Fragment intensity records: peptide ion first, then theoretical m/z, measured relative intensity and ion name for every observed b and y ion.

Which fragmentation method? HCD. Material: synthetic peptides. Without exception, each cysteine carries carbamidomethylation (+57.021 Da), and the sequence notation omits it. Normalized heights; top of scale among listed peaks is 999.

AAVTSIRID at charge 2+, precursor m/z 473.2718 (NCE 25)
134.045 10 y1
143.081 220 b2
242.150 280 b3
247.129 30 y2
343.198 130 b4
350.211 30 b7(2+)
352.701 40 y6(2+)
402.235 230 y7(2+)
403.230 80 y3
430.230 20 b5
437.753 10 y8(2+)
516.314 150 y4
603.346 500 y5
699.415 50 b7
704.394 999 y6
803.462 280 y7
874.499 40 y8

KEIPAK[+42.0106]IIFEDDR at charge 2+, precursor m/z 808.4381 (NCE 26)
175.119 120 y1
258.145 50 b2
290.146 200 y2
371.229 430 b3
534.215 20 y4
539.319 20 b5
623.327 270 y10(2+)
679.869 220 y11(2+)
681.284 80 y5
709.424 60 b6
794.368 110 y6
822.508 70 b7
907.452 110 y7
935.592 40 b8
1077.557 50 y8
1148.595 50 y9
1211.703 10 b10
1245.647 999 y10
1326.730 120 b11
1358.731 110 y11
1441.757 40 b12
1487.774 70 y12

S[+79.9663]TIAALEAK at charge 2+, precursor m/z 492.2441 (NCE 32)
147.113 110 y1
218.150 280 y2
269.053 20 b2
347.193 80 y3
358.221 40 y7(2+)
382.137 40 b3
460.277 130 y4
531.314 300 y5
602.351 999 y6
715.435 200 y7
816.483 50 y8

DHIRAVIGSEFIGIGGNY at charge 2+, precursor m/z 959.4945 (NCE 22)
253.093 70 b2
296.124 150 y2
410.167 450 y4
523.251 150 y5
580.273 909 y6
613.320 170 b11(2+)
669.862 190 b12(2+)
692.384 290 b6
693.357 270 y7
698.373 999 b13(2+)
754.915 699 b14(2+)
783.425 350 b15(2+)
805.468 569 b7
811.936 180 b16(2+)
840.425 150 y8
868.958 849 b17(2+)
901.981 150 y17(2+)
949.521 100 b9
969.468 90 y9
1078.564 140 b10
1113.521 230 y11
1225.632 140 b11
1226.605 210 y12
1338.716 460 b12
1395.738 90 b13
1396.711 70 y14
1508.822 100 b14